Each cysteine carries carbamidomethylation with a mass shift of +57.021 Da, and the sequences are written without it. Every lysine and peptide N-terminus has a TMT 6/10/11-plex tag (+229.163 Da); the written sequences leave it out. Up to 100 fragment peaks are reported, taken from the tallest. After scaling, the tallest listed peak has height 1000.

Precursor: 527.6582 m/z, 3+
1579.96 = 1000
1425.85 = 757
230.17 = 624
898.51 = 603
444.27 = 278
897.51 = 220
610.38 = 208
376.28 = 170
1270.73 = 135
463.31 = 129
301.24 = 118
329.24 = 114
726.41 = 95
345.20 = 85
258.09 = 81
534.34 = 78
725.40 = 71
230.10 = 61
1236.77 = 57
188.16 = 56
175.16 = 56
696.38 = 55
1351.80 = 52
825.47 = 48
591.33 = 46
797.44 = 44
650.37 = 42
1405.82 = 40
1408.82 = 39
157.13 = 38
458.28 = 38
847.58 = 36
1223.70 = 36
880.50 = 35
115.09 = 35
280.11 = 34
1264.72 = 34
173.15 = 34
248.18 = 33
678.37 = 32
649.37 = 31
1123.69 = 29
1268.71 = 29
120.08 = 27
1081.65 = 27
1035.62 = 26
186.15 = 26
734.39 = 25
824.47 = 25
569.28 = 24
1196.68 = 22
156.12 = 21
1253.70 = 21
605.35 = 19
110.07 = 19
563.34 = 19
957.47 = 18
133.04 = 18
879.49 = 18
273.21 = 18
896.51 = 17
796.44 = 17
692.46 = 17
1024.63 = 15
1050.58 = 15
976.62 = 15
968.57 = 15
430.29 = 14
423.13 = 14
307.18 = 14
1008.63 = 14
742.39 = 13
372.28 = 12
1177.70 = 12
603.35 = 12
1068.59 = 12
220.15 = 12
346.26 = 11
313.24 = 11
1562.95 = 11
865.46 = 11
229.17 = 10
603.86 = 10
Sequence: DLFENKK
Estimated confidence: favoured
Neutral mass: 1579.953 Da
Annotated peaks: 230.17 intact tag, 610.38 y6-NH3 2+, 376.28 y1, 345.20 b1, 1236.77 y6, 458.28 b2, 847.58 y3, 1123.69 y5, 120.08 imm(F), 734.39 b4, 605.35 b3, 976.62 y4, 430.29 a2, 603.35 b6 2+

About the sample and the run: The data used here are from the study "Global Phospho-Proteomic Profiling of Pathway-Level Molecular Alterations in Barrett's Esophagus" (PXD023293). Sampled organism(s): Homo sapiens. Conditions of this sample: material: esophageal biopsy; multiplexed: Barrett's esophagus, paired adjacent normal and non-Barrett's control biopsies. The proteins underwent trypsin digestion. The experiment used Q Exactive HF-X as its mass spectrometer. Charge deconvolution was applied to those fragments whose charge was readable.